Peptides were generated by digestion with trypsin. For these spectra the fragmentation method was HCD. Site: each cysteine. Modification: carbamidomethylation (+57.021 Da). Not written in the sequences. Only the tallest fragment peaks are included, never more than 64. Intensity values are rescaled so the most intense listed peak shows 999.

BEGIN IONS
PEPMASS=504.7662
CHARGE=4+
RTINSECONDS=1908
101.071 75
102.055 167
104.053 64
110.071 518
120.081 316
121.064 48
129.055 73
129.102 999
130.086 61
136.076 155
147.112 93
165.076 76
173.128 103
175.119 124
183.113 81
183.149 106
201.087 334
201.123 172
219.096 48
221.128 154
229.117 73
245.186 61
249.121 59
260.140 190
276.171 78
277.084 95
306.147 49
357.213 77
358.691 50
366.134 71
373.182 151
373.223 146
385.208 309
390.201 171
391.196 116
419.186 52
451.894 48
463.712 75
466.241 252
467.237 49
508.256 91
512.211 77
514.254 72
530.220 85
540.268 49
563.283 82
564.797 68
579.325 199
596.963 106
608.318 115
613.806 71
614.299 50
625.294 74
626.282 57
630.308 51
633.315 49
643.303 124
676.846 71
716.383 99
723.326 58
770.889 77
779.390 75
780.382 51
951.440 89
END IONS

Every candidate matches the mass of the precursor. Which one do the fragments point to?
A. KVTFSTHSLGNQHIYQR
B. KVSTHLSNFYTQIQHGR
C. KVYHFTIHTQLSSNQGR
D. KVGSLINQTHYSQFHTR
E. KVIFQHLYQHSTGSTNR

A
How many b and y ions does each candidate match? 13 for A, 2 for B, 2 for C, 3 for D and 3 for E.

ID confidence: 0.99
What each peak is:
- 110.071: imm(H)
- 120.081: imm(F)
- 466.241: y_3+
- 579.325: y_4+
- 136.076: imm(Y)
- 175.119: y_1+
- 608.318: y_10++
- 596.963: y_15+++
- 716.383: y_5+
- 508.256: y_8++
- 563.283: y_14+++
- 770.889: y_13++
- 101.071: imm(Q)
- 514.254: y_13+++
- 676.846: y_11++
- 564.797: y_9++
- 358.691: y_5++